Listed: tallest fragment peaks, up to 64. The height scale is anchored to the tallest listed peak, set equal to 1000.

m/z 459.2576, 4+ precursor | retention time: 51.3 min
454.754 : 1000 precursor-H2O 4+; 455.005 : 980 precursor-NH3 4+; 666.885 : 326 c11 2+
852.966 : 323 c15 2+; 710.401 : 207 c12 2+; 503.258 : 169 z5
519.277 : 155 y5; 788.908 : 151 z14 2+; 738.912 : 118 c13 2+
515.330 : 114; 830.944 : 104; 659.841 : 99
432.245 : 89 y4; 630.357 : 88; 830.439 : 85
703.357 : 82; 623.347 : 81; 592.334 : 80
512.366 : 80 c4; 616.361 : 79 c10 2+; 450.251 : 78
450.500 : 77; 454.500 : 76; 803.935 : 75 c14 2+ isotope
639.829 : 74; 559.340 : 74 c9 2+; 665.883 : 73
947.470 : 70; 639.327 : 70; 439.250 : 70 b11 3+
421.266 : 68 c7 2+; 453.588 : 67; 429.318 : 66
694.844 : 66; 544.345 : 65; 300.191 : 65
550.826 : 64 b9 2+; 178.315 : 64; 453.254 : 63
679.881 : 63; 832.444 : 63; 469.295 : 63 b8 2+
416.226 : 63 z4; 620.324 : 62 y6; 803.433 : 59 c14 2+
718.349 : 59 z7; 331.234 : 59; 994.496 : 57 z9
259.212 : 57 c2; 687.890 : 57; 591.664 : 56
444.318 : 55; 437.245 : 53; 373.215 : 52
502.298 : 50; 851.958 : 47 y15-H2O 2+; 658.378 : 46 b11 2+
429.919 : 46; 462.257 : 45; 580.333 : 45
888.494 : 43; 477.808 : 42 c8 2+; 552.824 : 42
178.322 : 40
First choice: LKRPDITLYNTSGEVK
Conf.: 0.99
Other possibilities: nothing close
Chemical formula: C81H136N22O26; Error: +0.9 ppm; Share of listed intensity explained: 65%; Bonds covered: 11 of 15; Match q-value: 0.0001

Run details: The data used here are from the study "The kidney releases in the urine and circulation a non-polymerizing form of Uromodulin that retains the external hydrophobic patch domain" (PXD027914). Sample conditions: organism: Homo sapiens; method: Orbitrap Fusion Lumos, trypsin digest, EThcD. Proteins were proteolysed with trypsin. The method of fragmentation was EThcD.